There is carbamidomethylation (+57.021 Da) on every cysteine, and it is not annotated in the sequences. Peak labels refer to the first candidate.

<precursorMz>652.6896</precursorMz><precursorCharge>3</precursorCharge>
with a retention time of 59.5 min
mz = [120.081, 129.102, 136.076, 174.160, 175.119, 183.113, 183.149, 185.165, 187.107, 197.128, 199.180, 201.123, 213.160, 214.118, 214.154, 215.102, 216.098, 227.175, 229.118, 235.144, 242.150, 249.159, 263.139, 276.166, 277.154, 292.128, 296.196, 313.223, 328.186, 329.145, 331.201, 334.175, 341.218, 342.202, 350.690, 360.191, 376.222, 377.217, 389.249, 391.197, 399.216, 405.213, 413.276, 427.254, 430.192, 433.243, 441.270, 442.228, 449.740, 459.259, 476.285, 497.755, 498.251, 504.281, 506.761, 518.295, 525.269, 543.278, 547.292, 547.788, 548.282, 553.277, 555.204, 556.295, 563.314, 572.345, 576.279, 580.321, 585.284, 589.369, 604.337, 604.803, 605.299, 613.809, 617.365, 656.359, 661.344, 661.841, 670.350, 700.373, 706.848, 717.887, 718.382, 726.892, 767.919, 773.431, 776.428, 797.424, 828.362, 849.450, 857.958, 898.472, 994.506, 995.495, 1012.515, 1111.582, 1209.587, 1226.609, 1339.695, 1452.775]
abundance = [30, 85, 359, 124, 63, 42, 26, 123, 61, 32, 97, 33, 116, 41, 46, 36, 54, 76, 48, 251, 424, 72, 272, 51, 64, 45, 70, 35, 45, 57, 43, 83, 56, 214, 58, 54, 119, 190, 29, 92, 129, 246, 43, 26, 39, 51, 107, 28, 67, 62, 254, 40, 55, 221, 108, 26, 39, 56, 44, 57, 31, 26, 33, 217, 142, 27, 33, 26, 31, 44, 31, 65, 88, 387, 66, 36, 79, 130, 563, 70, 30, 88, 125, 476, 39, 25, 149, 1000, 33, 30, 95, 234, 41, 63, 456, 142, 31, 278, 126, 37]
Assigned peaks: 136.076 -> immonium Y | 175.119 -> y1+ | 183.113 -> int SI-H2O | 185.165 -> int VI-CO | 187.107 -> int DV-CO | 199.180 -> int IL-CO | 201.123 -> int SI | 213.160 -> int VI | 214.118 -> int VN | 214.154 -> a3+ | 215.102 -> int DV | 216.098 -> int NT | 227.175 -> int IL | 229.118 -> int LD | 235.144 -> int YV-CO | 242.150 -> b3+ | 249.159 -> int IY-CO | 263.139 -> int YV | 276.166 -> y2+ | 277.154 -> int IY | 328.186 -> int LDV | 329.145 -> int DVN | 334.175 -> int GIY | 342.202 -> int ILD | 350.690 -> y6++ | 376.222 -> int IYV | 377.217 -> a4+ | 389.249 -> y3+ | 399.216 -> y7++ | 405.213 -> b4+ | 430.192 -> int DVNT | 433.243 -> int GIYV | 441.270 -> int VILD | 442.228 -> int LDVN | 449.740 -> y8++ | 459.259 -> y4-NH3+ | 476.285 -> y4+ | 497.755 -> y9-H2O++ | 498.251 -> y9-NH3++ | 504.281 -> b5+ | 506.761 -> y9++ | 547.292 -> y10-H2O++ | 547.788 -> y10-NH3++ | 556.295 -> y10++ | 563.314 -> y5+ | 589.369 -> a6+ | 604.803 -> y11-H2O++ | 605.299 -> y11-NH3++ | 613.809 -> y11++ | 617.365 -> b6+ | 661.344 -> y12-H2O++ | 661.841 -> y12-NH3++ | 670.350 -> y12++ | 700.373 -> y6+ | 717.887 -> y13-H2O++ | 718.382 -> y13-NH3++ | 726.892 -> y13++ | 767.919 -> y14-NH3++ | 776.428 -> y14++ | 797.424 -> y7+ | 849.450 -> y15-NH3++ | 857.958 -> y15++ | 898.472 -> y8+ | 994.506 -> y9-H2O+ | 995.495 -> y9-NH3+ | 1012.515 -> y9+ | 1111.582 -> y10+ | 1209.587 -> y11-NH3+ | 1226.609 -> y11+ | 1339.695 -> y12+ | 1452.775 -> y13+
Match: AGIYVILDVNTPHSSITR (confident)
PTMs: none
Precursor mass error: -0.3 ppm
Matched intensity: 89%
Organism: Candida albicans
Precursor neutral mass: 1955.047 Da
Order not shown by the fragments: A1-I3

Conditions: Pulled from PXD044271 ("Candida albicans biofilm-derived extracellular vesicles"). Species of origin: Candida albicans. The sample: strain: SC5314; material: biofilm-derived extracellular vesicles; medium: RPMI 1640 with HEPES; time: 48 h biofilm growth. Enzyme: trypsin. Run on Q Exactive HF.